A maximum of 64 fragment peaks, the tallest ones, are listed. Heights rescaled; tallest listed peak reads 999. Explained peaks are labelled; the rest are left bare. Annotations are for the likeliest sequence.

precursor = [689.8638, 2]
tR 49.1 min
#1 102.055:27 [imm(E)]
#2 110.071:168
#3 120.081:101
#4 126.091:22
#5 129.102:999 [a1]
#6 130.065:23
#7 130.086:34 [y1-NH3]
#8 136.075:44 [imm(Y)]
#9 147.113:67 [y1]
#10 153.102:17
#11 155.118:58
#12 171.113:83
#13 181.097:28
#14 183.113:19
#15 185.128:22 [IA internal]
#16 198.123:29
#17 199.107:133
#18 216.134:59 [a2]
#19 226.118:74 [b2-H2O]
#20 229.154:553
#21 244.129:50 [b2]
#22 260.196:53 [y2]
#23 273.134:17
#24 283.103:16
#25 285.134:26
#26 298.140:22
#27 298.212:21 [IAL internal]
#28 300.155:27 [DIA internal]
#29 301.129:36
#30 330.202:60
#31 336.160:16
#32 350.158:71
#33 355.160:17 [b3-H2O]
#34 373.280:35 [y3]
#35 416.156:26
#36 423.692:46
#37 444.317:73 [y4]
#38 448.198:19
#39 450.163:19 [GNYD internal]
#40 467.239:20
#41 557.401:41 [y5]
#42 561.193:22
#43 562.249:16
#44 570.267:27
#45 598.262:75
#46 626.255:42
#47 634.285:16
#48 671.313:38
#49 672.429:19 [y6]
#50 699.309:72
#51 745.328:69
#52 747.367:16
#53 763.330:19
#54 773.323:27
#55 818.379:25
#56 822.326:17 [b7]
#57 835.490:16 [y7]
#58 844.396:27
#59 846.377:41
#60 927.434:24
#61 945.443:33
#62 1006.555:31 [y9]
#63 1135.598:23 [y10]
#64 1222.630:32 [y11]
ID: (cam)-VSEGNYDIALIK
Probability: 90%
Chemical formula: C61H99N15O21; Share of listed intensity explained: 45%; Bonds covered: 10 of 11; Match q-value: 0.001; Protein match: Plasma kallikrein (Klkb1, P26262); Species: Mus musculus; Observed mass: 1377.713 Da; Order not shown by the fragments: G4-N5

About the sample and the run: The origin of the sample is Mus musculus. Experimental condition: strain: CD1; material: plasma; extract: heparin-bound fraction; health: normal pancreas. The digestion used trypsin. Instrument | Q Exactive.